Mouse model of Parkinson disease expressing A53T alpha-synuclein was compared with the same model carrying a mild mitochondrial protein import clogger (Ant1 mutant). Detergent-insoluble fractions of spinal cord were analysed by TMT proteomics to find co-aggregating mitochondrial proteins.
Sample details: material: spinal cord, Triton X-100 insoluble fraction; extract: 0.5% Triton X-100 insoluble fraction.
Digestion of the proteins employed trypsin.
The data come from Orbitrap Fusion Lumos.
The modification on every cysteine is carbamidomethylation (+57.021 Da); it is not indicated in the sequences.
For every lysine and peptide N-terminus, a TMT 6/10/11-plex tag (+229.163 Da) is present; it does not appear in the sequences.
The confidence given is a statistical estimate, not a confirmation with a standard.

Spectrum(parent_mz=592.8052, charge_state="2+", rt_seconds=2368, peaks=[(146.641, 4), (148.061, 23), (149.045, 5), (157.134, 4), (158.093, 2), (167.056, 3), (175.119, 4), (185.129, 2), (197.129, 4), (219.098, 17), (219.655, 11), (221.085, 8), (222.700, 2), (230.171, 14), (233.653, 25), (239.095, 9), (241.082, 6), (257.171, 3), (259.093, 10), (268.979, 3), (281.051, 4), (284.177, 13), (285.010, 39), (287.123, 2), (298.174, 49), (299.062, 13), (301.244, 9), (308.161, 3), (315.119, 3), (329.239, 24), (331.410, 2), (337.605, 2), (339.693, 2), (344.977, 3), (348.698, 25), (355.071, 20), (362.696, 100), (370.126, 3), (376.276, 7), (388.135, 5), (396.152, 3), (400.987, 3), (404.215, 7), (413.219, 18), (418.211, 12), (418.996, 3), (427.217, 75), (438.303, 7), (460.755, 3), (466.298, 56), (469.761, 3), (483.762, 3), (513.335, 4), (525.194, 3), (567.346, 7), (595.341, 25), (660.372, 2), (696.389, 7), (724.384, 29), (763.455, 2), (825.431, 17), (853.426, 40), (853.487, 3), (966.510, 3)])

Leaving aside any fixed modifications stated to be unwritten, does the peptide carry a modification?
No modification to report.

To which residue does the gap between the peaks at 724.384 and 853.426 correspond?
That is a gap of 129.042, so it matches glutamate (E) (residue mass 129.043).

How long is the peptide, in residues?
Residues: 8.

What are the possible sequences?
VHEEEIAE (secure, 99%)

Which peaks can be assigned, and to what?
m/z 148.06: y(1)
m/z 157.13: int IA-28
m/z 185.13: int IA
m/z 219.10: y(2)
m/z 230.17: cleaved tag
m/z 241.08: int EE-18
m/z 259.09: int EE
m/z 301.24: a(1)
m/z 329.24: b(1)
m/z 362.70: b(4)^2
m/z 370.13: int EEE-18
m/z 388.14: int EEE
m/z 396.15: int HEE
m/z 418.21: b(5)-18^2
m/z 427.22: b(5)^2
m/z 438.30: a(2)
m/z 466.30: b(2)
m/z 483.76: b(6)^2
m/z 525.19: int HEEE
m/z 567.35: a(3)
m/z 595.34: b(3)
m/z 696.39: a(4)
m/z 724.38: b(4)
m/z 825.43: a(5)
m/z 853.43: b(5)
m/z 966.51: b(6)

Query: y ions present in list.
y1 and y2.

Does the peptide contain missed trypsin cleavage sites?
Zero missed sites.

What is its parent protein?
Neurofilament light polypeptide (Nefl, P08551), residues 226 to 233.